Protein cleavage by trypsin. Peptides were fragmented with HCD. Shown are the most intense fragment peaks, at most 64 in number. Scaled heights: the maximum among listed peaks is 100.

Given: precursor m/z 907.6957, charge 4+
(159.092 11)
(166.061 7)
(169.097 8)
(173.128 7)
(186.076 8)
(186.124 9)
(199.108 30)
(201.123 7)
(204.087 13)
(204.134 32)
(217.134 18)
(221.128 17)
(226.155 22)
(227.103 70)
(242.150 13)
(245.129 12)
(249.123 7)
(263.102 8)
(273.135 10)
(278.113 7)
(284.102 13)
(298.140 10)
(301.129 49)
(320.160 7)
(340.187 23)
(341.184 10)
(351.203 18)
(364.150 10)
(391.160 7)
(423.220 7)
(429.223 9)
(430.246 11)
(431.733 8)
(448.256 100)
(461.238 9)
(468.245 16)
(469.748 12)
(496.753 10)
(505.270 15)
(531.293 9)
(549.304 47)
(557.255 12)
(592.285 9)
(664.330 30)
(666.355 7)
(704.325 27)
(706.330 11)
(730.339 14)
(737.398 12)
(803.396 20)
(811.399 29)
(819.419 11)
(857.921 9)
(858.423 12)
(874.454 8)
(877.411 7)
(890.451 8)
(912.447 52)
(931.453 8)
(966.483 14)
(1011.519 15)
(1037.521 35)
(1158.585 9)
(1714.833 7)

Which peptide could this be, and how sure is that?
YHKYNLFAPEIQFDFPKDSEFVTFDTPFGK
Confidence: secure, 99%

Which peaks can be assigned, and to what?
169.097 → internal-AP
173.128 → internal-VT-CO
186.124 → y2-H2O
199.108 → internal-TP
201.123 → internal-VT
204.134 → y2
217.134 → internal-FP-CO
221.128 → internal-TF-CO
226.155 → internal-PK
227.103 → internal-PE
242.150 → internal-IQ
245.129 → internal-FP
249.123 → internal-TF
263.102 → internal-FD
273.135 → a2
278.113 → internal-YN
298.140 → internal-APE
301.129 → b2
340.187 → internal-PEI
341.184 → internal-PKD
351.203 → y3
364.150 → internal-SEF
391.160 → internal-QFD
429.223 → b3
430.246 → y4-H2O
448.256 → y4
468.245 → internal-PEIQ
531.293 → y5-H2O
549.304 → y5
557.255 → internal-PKDSE
592.285 → b4
664.330 → y6
704.325 → internal-PKDSEF
706.330 → b5
730.339 → internal-PEIQFD
811.399 → y7
819.419 → b6
857.921 → y15^2
858.423 → y15^2 iso1
912.447 → y8
931.453 → y16^2
966.483 → b7
1011.519 → y9
1037.521 → b8
1158.585 → y10
1714.833 → y15